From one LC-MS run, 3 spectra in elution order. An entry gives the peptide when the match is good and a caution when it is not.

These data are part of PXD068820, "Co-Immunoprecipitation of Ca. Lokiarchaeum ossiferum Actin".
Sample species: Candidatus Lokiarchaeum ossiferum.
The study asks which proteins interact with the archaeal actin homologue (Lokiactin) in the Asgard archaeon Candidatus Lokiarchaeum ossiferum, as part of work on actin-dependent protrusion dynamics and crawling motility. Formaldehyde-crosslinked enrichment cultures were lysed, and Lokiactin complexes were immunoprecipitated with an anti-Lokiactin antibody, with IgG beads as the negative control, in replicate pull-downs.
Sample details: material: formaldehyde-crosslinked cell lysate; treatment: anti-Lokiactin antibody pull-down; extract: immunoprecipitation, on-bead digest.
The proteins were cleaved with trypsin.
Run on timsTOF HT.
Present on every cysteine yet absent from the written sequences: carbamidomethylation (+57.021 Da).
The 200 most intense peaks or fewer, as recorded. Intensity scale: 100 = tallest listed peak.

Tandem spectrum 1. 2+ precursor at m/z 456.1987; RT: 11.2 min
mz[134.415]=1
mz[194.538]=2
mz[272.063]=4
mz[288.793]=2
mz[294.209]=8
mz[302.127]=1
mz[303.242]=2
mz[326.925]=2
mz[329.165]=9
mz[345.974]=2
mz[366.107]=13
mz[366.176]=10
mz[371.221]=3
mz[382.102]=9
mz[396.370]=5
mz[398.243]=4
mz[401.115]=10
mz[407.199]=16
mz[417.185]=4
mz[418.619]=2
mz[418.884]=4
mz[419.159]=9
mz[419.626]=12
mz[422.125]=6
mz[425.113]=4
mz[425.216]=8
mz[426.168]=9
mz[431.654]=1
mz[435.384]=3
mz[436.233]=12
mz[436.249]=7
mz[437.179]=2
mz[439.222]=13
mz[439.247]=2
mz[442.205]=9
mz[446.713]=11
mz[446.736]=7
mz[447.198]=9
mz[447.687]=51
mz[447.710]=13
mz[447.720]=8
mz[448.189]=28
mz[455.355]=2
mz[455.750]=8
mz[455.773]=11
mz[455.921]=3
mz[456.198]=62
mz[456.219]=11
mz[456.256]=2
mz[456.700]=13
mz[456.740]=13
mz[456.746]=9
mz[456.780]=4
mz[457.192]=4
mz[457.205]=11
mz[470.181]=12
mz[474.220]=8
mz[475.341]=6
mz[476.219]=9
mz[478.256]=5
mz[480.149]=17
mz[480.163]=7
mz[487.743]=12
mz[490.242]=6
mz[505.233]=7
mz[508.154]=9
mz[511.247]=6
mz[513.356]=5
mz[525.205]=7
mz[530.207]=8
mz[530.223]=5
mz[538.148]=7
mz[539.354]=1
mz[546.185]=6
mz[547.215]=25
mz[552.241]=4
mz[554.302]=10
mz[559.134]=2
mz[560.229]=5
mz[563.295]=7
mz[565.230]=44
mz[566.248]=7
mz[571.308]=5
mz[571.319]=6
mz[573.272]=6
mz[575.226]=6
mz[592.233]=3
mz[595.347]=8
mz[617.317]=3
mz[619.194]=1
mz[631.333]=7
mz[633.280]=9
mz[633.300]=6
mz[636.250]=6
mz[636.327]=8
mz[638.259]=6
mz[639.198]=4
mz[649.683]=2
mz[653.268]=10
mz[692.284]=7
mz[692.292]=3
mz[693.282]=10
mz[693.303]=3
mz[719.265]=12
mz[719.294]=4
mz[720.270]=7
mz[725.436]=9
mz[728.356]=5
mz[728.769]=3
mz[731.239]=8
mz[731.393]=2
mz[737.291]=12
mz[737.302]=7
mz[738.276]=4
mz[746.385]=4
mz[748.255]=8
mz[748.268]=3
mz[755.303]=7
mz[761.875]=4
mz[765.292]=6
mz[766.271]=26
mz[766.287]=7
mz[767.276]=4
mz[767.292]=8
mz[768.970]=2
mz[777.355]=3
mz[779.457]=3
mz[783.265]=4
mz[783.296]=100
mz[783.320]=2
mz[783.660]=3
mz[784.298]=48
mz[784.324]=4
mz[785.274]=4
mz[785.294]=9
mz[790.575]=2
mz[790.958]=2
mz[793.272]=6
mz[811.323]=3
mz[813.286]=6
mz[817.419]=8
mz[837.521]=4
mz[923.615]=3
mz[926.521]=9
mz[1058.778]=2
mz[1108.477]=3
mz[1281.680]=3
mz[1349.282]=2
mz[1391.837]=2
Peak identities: -
Potential peptides: none found
Precursor neutral mass: 910.383 Da

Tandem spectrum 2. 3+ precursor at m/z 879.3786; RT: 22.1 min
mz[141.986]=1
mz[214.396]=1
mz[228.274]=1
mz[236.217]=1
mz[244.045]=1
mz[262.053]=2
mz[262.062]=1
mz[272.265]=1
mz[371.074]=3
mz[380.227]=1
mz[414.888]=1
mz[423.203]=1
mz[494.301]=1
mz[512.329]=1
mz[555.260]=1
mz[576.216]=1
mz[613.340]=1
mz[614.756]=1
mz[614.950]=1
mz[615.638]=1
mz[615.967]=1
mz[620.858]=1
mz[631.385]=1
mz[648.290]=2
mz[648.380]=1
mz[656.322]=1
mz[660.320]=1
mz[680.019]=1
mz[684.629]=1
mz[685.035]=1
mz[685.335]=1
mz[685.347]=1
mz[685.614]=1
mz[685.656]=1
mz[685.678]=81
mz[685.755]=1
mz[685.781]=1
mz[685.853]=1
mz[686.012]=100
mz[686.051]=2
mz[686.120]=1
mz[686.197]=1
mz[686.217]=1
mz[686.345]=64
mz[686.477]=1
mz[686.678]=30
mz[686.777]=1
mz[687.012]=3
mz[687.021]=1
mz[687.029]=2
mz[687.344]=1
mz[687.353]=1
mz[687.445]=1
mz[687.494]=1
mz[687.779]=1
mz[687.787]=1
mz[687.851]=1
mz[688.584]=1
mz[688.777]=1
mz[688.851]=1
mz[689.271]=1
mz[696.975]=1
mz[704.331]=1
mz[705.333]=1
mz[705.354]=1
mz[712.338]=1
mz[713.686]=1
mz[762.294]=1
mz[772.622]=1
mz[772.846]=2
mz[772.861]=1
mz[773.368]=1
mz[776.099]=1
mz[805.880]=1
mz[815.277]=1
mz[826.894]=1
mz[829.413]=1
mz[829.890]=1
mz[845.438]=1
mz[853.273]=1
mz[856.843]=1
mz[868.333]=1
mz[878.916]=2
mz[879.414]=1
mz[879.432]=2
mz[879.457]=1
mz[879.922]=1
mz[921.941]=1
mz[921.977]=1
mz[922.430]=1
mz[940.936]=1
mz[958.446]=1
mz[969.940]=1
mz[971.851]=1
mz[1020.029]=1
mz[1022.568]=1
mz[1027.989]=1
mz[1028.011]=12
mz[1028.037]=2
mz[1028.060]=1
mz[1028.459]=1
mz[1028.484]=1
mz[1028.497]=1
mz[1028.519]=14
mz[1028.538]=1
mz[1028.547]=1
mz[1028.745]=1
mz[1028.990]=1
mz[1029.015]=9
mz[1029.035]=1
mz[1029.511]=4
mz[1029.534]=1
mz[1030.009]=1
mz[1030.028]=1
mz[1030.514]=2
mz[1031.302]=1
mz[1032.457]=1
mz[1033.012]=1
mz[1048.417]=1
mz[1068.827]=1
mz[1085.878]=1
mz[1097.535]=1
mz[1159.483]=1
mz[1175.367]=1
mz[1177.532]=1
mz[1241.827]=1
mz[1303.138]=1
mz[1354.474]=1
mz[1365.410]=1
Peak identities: -
Potential peptides: no peptide assigned
Precursor neutral mass: 2635.114 Da

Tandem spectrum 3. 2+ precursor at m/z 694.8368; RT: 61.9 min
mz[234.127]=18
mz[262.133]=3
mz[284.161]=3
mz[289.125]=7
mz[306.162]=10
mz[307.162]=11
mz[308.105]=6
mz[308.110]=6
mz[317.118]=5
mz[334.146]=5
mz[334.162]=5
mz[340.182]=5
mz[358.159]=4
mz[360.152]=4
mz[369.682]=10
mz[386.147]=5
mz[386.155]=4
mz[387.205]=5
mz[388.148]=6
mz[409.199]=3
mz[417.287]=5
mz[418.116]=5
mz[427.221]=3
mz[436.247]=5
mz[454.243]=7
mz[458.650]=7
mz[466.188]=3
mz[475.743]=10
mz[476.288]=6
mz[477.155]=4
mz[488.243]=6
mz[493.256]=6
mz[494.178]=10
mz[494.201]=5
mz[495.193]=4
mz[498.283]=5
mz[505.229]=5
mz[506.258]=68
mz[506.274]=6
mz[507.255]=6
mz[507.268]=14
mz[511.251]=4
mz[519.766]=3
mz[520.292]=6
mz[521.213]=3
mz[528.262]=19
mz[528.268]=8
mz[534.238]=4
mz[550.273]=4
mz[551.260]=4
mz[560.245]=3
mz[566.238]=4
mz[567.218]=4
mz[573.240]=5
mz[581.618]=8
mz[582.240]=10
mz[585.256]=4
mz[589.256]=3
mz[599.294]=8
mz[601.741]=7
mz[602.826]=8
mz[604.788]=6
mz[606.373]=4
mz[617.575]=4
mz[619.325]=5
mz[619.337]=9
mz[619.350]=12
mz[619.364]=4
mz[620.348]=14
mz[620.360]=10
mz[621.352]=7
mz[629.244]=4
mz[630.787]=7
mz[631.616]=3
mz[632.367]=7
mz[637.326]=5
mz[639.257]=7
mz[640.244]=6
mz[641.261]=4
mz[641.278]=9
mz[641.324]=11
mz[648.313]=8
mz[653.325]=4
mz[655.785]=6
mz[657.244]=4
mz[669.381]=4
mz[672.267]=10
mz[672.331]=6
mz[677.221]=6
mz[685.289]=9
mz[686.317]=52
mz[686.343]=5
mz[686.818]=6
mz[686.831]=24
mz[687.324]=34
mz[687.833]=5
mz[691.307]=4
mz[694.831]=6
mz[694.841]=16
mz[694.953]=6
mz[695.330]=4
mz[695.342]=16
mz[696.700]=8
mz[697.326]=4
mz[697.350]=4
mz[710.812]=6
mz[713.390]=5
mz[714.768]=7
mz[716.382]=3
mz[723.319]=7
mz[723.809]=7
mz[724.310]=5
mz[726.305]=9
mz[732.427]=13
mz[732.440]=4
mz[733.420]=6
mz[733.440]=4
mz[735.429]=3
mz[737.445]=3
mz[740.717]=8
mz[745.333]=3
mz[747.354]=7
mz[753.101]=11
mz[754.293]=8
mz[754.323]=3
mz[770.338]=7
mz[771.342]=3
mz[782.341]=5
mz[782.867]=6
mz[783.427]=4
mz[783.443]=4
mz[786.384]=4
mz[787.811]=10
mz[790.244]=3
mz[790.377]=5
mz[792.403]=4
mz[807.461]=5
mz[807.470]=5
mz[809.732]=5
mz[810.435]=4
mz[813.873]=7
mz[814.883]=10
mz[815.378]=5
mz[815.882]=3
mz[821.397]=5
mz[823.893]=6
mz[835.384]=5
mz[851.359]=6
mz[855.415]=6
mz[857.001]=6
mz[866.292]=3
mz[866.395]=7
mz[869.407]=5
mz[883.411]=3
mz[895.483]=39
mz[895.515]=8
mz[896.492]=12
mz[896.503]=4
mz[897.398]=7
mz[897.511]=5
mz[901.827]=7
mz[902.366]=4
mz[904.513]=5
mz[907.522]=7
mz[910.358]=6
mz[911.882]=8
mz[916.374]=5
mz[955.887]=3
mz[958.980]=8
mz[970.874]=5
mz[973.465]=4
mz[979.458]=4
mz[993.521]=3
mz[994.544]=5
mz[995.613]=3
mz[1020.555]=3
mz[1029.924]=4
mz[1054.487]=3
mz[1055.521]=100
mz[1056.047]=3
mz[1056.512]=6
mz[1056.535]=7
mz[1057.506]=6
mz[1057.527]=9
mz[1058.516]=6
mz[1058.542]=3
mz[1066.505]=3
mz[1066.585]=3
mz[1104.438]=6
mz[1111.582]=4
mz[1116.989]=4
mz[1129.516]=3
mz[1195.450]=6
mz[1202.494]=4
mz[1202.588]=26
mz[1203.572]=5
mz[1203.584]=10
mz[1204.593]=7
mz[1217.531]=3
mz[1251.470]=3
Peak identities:
y8	1055.52
y4	506.26
p-NH3^2+	686.32
y7	895.48
y9	1202.59
p^2+	694.84
p^2+ isotope	695.34
y6	732.43
y7 isotope	896.49
y5	619.35
b3	494.18
a2	306.16
y9 isotope	1203.58
y8^2+	528.27
b5	770.34
y9 2nd isotope	1204.59
y4-H2O	488.24
a6	855.42
p-NH3^2+ isotope	686.82
b4	657.24
internal PFD	360.15
b5 isotope	771.34
b6	883.41
a3	466.19
Potential peptides:
1) WFCYILPFDK - probable
Formula: C70H93N13O15S | Precursor neutral mass: 1387.659 Da